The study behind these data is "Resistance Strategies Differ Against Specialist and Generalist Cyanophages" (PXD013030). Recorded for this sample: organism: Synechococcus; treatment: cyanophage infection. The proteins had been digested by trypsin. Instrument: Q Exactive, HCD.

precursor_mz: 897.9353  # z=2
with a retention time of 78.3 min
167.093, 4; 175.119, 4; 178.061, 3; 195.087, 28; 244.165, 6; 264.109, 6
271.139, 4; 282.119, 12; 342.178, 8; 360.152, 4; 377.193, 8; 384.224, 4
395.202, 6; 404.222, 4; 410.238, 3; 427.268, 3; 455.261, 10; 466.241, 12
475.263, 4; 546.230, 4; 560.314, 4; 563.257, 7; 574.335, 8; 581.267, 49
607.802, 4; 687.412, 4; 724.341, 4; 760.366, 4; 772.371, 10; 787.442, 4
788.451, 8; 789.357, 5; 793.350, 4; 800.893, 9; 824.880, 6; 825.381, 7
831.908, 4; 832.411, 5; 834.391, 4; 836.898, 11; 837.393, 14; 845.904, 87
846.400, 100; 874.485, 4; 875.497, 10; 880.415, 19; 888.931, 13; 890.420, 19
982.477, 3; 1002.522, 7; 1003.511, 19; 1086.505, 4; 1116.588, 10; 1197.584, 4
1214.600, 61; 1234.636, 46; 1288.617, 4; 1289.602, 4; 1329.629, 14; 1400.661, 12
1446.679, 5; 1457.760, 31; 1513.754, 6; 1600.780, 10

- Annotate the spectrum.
  - 1002.522: y8
- 1214.600: y10 +PD
- 607.802: y10++
- 1329.629: y11 +D
- 1400.661: y12 +A
- 1513.754: y13 +L
- 1600.780: y14 +S
- 800.893: y14++
- 195.087: b2 +GH
- 282.119: b3 +S
- 395.202: b4 +L
- 466.241: b5 +A
- 581.267: b6 +D
- 793.350: b8 +PD
- 760.366: b14++
- 824.880: b15++ +E
- 1197.584: y10-NH3
- 264.109: b3-H2O
- 377.193: b4-H2O
- 563.257: b6-H2O
- 167.093: a2
- 888.931: precursor-H2O++
- 825.381: b15++ M+1

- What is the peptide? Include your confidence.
  GHSLADPDELRAEQEK (0.99)

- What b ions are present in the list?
  b2, b3, b4, b5, b6, b8, b14 and b15.

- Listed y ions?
  y8, y10, y11, y12, y13 and y14.

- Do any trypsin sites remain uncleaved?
  Yes, 1: after R11.